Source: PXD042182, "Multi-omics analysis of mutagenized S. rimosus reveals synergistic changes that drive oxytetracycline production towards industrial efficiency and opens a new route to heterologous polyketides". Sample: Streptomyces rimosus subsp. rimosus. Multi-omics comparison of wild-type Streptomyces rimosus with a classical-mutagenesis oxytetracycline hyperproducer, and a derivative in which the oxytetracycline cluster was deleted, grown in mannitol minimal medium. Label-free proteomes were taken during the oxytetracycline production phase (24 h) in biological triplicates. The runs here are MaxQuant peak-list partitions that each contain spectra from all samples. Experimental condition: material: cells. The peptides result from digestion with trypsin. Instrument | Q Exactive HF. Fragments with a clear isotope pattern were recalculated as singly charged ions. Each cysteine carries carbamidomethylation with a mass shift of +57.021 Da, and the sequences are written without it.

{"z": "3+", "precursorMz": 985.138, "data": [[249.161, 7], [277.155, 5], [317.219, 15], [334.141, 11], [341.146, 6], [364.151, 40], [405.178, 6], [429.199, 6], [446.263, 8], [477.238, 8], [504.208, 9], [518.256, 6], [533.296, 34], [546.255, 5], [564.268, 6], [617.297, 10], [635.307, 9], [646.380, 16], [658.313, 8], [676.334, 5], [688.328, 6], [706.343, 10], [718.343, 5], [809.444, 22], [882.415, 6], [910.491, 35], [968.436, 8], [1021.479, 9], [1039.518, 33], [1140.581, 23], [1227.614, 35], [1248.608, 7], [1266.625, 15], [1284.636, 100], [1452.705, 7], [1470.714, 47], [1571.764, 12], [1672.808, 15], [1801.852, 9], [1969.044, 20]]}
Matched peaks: int(YL-CO) at 249.161, int(YL) at 277.155, y3 at 317.219, int(AFD) at 334.141, b3 at 364.151, int(AAFD) at 405.178, int(DAIE) at 429.199, y4 at 446.263, b4 at 477.238, y5 at 533.296, b5-H2O at 546.255, b5 at 564.268, b6-H2O at 617.297, b6 at 635.307, y6 at 646.380, b7-H2O at 688.328, b7 at 706.343, y7 at 809.444, y8 at 910.491, b9 at 968.436, y10 at 1140.581, y11 at 1227.614, y12-H2O at 1266.625, y12 at 1284.636, y13-H2O at 1452.705, y13 at 1470.714, y14 at 1571.764, y15 at 1672.808, y16 at 1801.852
Best hit: AEYLSAAFDAIETTWGSTETYLSEGLK
Probability correct: 99%
PTMs: none
Intensity explained: 82%
Taxon: Streptomyces rimosus
Precursor neutral mass: 2952.392 Da
Order not shown by the fragments: A1-Y3, F8-D9, A10-I11, T18-E19, G25-K27